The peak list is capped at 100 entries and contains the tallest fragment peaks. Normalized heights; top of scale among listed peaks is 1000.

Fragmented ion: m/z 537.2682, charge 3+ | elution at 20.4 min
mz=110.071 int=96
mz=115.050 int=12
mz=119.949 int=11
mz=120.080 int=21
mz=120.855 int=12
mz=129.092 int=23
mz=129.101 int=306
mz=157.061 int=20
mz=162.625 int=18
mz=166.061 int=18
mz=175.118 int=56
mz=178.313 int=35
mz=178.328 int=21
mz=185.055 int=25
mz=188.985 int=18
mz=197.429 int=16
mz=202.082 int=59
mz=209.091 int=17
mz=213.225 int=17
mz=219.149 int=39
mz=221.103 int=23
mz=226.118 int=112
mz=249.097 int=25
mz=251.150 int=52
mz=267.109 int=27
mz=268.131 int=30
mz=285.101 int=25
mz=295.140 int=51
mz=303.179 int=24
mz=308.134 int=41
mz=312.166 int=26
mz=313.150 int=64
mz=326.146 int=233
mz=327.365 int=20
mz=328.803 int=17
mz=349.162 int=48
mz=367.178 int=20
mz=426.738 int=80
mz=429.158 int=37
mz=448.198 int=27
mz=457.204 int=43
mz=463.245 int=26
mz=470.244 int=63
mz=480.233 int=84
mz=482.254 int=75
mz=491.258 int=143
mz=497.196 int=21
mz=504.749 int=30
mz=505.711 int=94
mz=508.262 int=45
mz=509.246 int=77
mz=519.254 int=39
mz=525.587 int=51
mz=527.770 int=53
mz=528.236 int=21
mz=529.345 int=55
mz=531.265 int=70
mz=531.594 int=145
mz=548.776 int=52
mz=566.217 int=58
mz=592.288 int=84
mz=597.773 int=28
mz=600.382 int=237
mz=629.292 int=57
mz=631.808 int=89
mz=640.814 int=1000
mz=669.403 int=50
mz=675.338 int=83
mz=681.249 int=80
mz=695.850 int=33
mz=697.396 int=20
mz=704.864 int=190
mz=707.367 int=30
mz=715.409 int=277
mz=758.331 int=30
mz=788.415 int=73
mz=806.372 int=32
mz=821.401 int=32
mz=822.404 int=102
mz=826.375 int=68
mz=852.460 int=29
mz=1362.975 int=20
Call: SNKPSDEHDALIQR (99%)
Formula: C66H108N22O25; Theoretical neutral mass: 1608.7856 Da; Neutral mass: 1608.783 Da
What each peak is: 110.071 Imm-H, 175.118 y1+, 185.055 b2-NH3+, 202.082 b2+, 249.097 int. EH-H2O, 267.109 int. EH, 303.179 y2+, 312.166 b3-H2O+, 313.150 b3-NH3+, 426.738 y7++, 429.158 int. PSDE, 448.198 b8++, 470.244 y12+++, 482.254 y8-H2O++, 491.258 y8++, 497.196 b9-NH3++, 505.711 b9++, 508.262 y13+++, 529.345 y4+, 531.265 precursor-H2O+++, 531.594 precursor-NH3+++, 548.776 y9++, 566.217 int. PSDEH, 592.288 y10++, 597.773 b11++, 600.382 y5+, 629.292 b6+, 631.808 y11-H2O++, 640.814 y11++, 681.249 int. PSDEHD, 695.850 y12-H2O++, 697.396 y6-H2O+, 704.864 y12++, 715.409 y6+, 758.331 b7+, 852.460 y7+

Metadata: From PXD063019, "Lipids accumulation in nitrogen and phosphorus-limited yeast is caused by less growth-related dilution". Organisms in this study: Yarrowia lipolytica and Rhodotorula toruloides. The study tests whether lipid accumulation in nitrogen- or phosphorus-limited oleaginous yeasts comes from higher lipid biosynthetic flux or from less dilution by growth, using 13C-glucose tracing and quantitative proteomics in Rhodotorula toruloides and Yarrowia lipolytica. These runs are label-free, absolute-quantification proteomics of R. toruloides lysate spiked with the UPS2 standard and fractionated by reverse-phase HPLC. Recorded for this sample: strain: IFO0880; material: cells; method: label-free data-dependent acquisition, Orbitrap Fusion Lumos. The enzyme used for digestion was trypsin. The technique used to fragment the peptides was HCD.